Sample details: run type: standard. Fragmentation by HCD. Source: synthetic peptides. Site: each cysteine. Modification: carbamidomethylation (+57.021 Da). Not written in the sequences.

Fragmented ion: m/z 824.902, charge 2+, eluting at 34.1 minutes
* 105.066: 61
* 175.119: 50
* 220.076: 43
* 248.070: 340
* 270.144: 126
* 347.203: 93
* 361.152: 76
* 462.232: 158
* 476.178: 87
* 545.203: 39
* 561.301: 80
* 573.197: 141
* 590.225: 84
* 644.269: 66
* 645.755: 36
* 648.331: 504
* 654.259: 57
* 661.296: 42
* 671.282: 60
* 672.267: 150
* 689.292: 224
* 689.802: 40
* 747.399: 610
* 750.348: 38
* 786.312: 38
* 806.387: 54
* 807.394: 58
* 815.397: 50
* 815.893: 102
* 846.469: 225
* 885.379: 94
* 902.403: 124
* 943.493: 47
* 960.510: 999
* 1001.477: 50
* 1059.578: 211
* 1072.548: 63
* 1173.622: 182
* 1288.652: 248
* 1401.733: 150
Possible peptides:
1. SCLDNVNVVSVDTAR, probability 99%
PTMs: only the fixed ones; Monoisotopic mass: 1647.7886 Da; Share of listed intensity explained: 88%; Stretches of unproven order: S1-C2, T13-A14
Ion assignments: {"175.119": "y1", "220.076": "a2", "248.070": "b2", "347.203": "y3", "361.152": "b3", "462.232": "y4", "476.178": "b4", "561.301": "y5", "573.197": "b5-NH3", "590.225": "b5", "648.331": "y6", "661.296": "a6", "671.282": "b6-H2O", "672.267": "b6-NH3", "689.292": "b6", "747.399": "y7", "786.312": "b7-NH3", "815.893": "precursor-H2O++", "846.469": "y8", "885.379": "b8-NH3", "902.403": "b8", "960.510": "y9", "1001.477": "b9", "1059.578": "y10", "1173.622": "y11", "1288.652": "y12", "1401.733": "y13"}